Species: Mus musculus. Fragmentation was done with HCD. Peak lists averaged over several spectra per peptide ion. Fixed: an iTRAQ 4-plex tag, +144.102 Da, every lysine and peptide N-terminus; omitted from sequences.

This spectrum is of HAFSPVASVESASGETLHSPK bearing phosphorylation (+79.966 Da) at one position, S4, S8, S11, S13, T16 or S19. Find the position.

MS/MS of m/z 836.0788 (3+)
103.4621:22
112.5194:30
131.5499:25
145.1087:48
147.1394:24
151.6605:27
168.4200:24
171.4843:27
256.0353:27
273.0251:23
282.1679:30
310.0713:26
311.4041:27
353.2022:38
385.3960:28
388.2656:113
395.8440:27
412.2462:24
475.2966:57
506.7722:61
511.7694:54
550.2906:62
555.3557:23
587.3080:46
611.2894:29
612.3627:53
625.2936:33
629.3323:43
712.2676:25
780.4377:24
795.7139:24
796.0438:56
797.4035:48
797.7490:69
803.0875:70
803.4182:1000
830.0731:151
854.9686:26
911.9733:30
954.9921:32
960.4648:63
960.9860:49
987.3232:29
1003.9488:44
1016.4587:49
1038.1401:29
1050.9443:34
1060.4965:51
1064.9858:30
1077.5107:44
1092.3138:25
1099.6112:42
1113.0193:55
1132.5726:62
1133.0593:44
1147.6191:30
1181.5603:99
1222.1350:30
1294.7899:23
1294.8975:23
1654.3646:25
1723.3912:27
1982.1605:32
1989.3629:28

S8 accounts for b(10)++ at 625.2936 and y(11)++ at 629.3323, which S11 cannot do. When tested against b(4) at 587.3080 and y(17)++ at 960.4648, the placement at S8 holds and the placement at S4 does not. Checked against y(9)++ at 550.2906, y(11)++ at 629.3323 and y(9) at 1099.6112: S8 fits, no fit for S13. S8 carries the modification: HAFSPVAS[Phospho]VESASGETLHSPK.

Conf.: good
Other contenders: HAFS[Phospho]PVASVESASGETLHSPK (speculative)
Fragment annotation, assuming the first: 145.11 = whole tag | 282.17 = b(1) | 353.20 = b(2) | 388.27 = y(2) | 475.30 = y(3) | 506.77 = y(8)++ | 511.77 = b(9)-H3PO4++ | 550.29 = y(9)++ | 587.31 = b(4) | 612.36 = y(4) | 625.29 = b(10)++ | 629.33 = y(11)++ | 803.42 = precursor-H3PO4+++ | 830.07 = precursor-H2O+++ | 911.97 = y(16)++ | 954.99 = y(18)-H3PO4++ | 960.46 = y(17)++ | 1003.95 = y(18)++ | 1016.46 = b(18)++ | 1050.94 = b(19)-H2O++ | 1077.51 = y(19)++ | 1099.61 = y(9) | 1113.02 = y(20)++